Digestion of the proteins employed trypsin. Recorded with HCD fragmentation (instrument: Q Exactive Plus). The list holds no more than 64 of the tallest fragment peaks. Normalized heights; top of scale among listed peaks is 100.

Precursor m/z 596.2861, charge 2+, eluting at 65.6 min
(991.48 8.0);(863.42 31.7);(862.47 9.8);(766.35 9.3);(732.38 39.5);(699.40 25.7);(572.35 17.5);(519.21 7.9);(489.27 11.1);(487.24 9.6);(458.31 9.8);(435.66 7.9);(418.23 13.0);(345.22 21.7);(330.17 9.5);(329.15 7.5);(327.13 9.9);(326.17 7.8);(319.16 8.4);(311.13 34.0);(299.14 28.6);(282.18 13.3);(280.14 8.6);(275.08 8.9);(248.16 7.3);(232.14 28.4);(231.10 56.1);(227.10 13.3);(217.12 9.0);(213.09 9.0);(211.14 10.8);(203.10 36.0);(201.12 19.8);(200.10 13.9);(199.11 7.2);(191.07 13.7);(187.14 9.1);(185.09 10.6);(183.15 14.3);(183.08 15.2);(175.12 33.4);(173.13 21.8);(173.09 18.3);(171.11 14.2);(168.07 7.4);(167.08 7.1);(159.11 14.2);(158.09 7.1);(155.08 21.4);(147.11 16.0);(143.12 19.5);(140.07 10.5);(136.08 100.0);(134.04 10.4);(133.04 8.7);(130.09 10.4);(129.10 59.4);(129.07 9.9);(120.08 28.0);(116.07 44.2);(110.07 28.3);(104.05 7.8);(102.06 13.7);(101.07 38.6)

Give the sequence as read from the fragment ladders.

Precursor: m/z 596.2861; charge: 2+; neutral mass: 1190.558 Da.

y fragments, read from the C-terminus, starting with one water and one proton (19.018):
y1 175.12: +156.10 = R
y2 232.14: +57.02 = G
y3 345.22: +113.08 = L/I
y4 458.31: +113.09 = L/I
y5 572.35: +114.04 = N
y6 732.38: +160.03 = C(+57.02)
y7 863.42: +131.04 = M
y8 991.48: +128.06 = Q
Delta (MH+ - last y): 200.08 = perhaps A + E (order unknown)

So far the sequence reads {200.08}QMC[+57.0215]NLLGR, with masses in place of the unread parts. L stands for leucine or isoleucine, which have the same mass.

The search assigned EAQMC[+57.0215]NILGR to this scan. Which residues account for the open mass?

EA accounts for the 200.08 gap (calc. 200.080).
The peptide's calculated mass is 1190.554 Da.

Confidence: high
Explained peaks:
- 101.07: imm(Q)
- 102.06: a1
- 104.05: imm(M)
- 133.04: imm(C(cam))
- 158.09: y1-NH3
- 173.09: a2
- 175.12: y1
- 183.08: b2-H2O
- 232.14: y2
- 311.13: b3-H2O
- 329.15: b3
- 345.22: y3
- 458.31: y4
- 519.21: MC[+57.0215]NI internal
- 572.35: y5
- 732.38: y6
- 863.42: y7
- 991.48: y8